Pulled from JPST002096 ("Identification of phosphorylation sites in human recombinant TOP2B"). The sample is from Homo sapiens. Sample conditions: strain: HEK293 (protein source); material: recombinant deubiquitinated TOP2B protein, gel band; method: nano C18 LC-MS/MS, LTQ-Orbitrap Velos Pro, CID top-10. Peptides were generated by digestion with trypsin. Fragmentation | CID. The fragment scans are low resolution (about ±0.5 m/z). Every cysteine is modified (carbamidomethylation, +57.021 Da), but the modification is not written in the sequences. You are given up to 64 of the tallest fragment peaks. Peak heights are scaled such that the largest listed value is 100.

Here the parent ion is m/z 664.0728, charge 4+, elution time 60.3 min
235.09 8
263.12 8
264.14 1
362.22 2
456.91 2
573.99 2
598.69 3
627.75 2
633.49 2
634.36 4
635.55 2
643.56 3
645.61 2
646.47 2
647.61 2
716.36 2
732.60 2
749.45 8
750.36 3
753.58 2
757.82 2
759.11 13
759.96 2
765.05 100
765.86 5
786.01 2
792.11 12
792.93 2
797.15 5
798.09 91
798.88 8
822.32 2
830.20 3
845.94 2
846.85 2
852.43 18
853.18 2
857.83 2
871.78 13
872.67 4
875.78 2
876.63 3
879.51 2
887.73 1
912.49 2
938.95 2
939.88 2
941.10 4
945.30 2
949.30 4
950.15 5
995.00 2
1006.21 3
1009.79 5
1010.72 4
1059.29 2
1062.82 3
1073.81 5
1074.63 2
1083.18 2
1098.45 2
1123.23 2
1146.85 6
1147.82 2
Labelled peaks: none
Putative IDs: unknown
Observed mass: 2652.262 Da